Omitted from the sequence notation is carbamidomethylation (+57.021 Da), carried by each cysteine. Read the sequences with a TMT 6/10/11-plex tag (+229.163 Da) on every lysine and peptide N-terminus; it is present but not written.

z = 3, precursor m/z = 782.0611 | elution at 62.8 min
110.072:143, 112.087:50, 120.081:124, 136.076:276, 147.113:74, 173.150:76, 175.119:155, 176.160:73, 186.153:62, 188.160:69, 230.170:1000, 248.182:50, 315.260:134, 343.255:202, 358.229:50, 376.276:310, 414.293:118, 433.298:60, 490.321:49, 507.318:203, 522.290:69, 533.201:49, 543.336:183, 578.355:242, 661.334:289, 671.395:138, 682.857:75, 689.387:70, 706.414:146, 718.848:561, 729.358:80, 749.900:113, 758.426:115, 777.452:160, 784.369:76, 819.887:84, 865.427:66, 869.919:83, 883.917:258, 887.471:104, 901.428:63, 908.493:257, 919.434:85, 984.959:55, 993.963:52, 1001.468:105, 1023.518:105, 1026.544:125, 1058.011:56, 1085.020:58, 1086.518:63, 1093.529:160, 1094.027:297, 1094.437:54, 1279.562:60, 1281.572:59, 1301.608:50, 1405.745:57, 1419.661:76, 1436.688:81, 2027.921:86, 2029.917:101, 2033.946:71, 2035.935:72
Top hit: LAEQSERYDDMAQAMK, probability 99%
Elemental formula: C93[13C]8H164N24[15N]2O33S2 | Precursor error: +0.4 ppm | Explained intensity: 69% | Bond coverage: 14 of 15 | Species: Drosophila melanogaster
Annotated peaks: 112.087 (imm. R-NH3), 136.076 (imm. Y), 230.170 (tag ion), 315.260 (a1), 343.255 (b1), 376.276 (y1), 414.293 (b2), 507.318 (y2), 522.290 (b7²⁺), 543.336 (b3), 578.355 (y3), 661.334 (b9²⁺), 671.395 (b4), 689.387 (y4-NH3), 706.414 (y4), 718.848 (b10²⁺), 729.358 (y10²⁺), 758.426 (b5), 777.452 (y5), 784.369 (b11²⁺), 819.887 (b12²⁺), 883.917 (b13²⁺), 887.471 (b6), 901.428 (y13²⁺), 908.493 (y6), 919.434 (b14²⁺), 984.959 (b15²⁺), 1001.468 (y15²⁺), 1023.518 (y7), 1026.544 (b7-NH3), 1301.608 (y9), 1419.661 (b10-NH3), 1436.688 (b10)

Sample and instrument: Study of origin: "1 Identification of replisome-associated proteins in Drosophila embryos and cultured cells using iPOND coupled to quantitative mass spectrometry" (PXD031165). In terms of species, the sample is from Drosophila melanogaster. The sample: extract: iPOND streptavidin pull-down of EdU-labelled nascent chromatin; multiplexed conditions: EdU pulse and thymidine chase replicates. Digestion protease: trypsin. Tandem mass spectra were obtained by HCD.